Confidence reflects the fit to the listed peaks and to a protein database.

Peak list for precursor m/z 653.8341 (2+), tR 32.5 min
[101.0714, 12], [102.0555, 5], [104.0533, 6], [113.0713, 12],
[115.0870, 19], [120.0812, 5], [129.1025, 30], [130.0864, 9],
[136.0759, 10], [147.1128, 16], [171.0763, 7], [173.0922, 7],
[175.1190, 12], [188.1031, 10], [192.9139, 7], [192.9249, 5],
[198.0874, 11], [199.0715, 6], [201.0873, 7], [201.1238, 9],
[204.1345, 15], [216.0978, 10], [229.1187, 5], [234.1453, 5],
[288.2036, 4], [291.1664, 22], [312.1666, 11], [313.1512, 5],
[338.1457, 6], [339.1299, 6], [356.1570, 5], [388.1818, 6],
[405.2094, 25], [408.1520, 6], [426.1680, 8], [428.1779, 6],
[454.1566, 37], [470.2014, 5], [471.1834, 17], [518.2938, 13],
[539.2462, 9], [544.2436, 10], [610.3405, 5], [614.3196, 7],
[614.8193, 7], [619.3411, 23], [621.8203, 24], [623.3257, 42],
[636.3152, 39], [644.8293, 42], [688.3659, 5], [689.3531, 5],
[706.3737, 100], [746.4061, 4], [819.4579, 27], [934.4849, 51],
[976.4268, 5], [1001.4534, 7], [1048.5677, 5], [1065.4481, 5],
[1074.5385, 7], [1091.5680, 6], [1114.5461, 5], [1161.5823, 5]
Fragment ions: 147.1128 -> y1 +K | 204.1345 -> y2 +G | 291.1664 -> y3 +S | 405.2094 -> y4 +N | 518.2938 -> y5 +L | 619.3411 -> y6 +T | 706.3737 -> y7 +S | 819.4579 -> y8 +I | 934.4849 -> y9 +D | 1091.5680 -> y10 +R[Deamidated] | 216.0978 -> b2 +QS | 129.1025 -> y1-H2O | 130.0864 -> y1-NH3 | 388.1818 -> y4-NH3 | 688.3659 -> y7-H2O | 689.3531 -> y7-NH3 | 1074.5385 -> y10-NH3 | 1161.5823 -> y11-NH3 | 198.0874 -> b2-H2O | 199.0715 -> b2-NH3 | 356.1570 -> b3-NH3 | 470.2014 -> b4-H2O | 471.1834 -> b4-NH3 | 101.0714 -> a1 | 188.1031 -> a2 | 644.8293 -> p-H2O(2+) | 201.1238 -> IS internal | 229.1187 -> DI internal
Matches:
- QSR[Deamidated]DISTLNSGK (confidence 99%)
Formula: C52H91N17O22 | Precursor error: +0.9 ppm | Backbone bonds with an ion: 10 of 11 | Precursor neutral mass: 1305.654 Da

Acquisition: The sample was sourced from Homo sapiens. Sample conditions: material: saliva; clinical group: healthy; fraction: 7. Cleaved with trypsin. How were the ions fragmented? By HCD.